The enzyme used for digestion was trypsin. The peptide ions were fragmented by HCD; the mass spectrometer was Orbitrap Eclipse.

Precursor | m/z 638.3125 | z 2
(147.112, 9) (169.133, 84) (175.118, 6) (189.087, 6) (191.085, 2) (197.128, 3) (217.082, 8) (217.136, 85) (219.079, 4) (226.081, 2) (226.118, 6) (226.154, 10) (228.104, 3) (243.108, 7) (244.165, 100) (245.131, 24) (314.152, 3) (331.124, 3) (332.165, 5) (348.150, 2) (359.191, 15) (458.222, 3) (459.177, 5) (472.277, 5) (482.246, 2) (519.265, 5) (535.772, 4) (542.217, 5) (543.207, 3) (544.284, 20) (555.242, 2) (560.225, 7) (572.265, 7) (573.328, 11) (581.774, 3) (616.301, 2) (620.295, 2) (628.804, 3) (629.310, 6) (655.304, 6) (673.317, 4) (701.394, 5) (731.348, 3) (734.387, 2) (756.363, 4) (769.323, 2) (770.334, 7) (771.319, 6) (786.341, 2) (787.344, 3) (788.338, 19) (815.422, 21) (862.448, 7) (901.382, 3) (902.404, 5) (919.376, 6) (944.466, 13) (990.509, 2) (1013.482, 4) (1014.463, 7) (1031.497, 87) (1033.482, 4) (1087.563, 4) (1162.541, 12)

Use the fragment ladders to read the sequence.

The neutral mass is 1274.610 Da for the 2+ precursor at m/z 638.3125.

From a start of water plus a proton (19.018), the y ions read from the C-terminal end:
y1 147.112: +128.094 = K
y2 244.165: +97.053 = P
y3 359.191: +115.026 = D
y4 472.277: +113.086 = L/I
y5 573.328: +101.051 = T
y7 815.422: +242.094 = possibly N + Q (order not shown)
y8 944.466: +129.044 = E
y9 1031.497: +87.031 = S
y10 1162.541: +131.044 = M
Delta (MH+ - last y): 113.08 = L/I

Reading the b ions from the N-terminus, with a proton (1.007) as the start:
b2 245.131: +244.124 = possibly F + P, or L/I + M (order not shown)
b3 332.165: +87.034 = S

So far the sequence reads LMSE(242.094 Da)TLDPK, with masses in place of the unread parts. L is written for L/I.

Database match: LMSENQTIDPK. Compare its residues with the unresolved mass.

Gap 242.094 -> NQ (242.102)
Calculated mass 1274.618 Da; observed 1274.610 Da.

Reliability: very high
Ion assignments:
244.165  y2
1031.497  y9
217.136  a2
245.131  b2
815.422  y7
359.191  y3
944.466  y8
1162.541  y10
573.328  y5
226.154  y2-H2O
147.112  y1
217.082  internal SE
243.108  internal NQ
1014.463  b9-H2O
629.310  precursor-H2O(2+)
189.087  internal SE-CO
332.165  b3
472.277  y4
219.079  internal MS
1013.482  y9-H2O
581.774  y10(2+)
458.222  internal QTID
314.152  b3-H2O
331.124  internal SEN
191.085  internal MS-CO
786.341  b7-H2O